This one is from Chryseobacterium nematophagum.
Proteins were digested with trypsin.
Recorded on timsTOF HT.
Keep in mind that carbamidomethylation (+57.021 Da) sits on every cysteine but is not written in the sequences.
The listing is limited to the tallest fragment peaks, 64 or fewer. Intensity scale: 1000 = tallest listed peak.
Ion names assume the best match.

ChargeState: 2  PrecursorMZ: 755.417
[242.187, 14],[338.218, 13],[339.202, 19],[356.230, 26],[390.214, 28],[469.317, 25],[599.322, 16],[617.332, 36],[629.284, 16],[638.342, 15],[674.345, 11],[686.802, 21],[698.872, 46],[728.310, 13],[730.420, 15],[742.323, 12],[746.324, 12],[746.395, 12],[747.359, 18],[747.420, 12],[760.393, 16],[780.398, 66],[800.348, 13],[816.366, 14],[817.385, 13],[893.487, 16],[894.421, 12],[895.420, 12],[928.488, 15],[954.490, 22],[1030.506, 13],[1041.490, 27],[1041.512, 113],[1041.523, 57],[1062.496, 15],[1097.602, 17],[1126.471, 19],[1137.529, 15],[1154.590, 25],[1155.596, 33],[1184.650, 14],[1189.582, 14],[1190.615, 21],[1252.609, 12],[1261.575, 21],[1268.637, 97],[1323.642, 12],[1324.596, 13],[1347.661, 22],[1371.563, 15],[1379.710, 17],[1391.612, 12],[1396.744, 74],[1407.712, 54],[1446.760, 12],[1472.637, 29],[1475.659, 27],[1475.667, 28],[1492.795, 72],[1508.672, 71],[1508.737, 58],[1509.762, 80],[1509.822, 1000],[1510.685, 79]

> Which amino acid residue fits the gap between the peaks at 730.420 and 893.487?
That is a gap of 163.067, so it matches tyrosine (Y) (residue mass 163.063).

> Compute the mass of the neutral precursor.
Result 1508.819 Da; calc: (m/z − 1.00728) × 2.

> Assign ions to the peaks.
y4 at 390.214, y6 +NI at 617.332, y7 +Y at 780.398, y9 +NF at 1041.512, y10 +I at 1154.590, y11 +N at 1268.637, y12 +K at 1396.744, y12++ at 698.872, b2 +LK at 242.187, b3 +N at 356.230, b4 +I at 469.317, b6 +NF at 730.420, b7 +Y at 893.487, y6-H2O at 599.322, y12-NH3 at 1379.710, b3-H2O at 338.218, b3-NH3 at 339.202, parent-H2O++ at 746.395, parent at 1509.822, y10 isotope at 1155.596

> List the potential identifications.
LKNINFYNITGGR (0.99)

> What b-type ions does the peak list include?
b2, b3, b4, b6 and b7.

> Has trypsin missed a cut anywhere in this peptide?
Missed cleavages: 1; C-terminal to K2.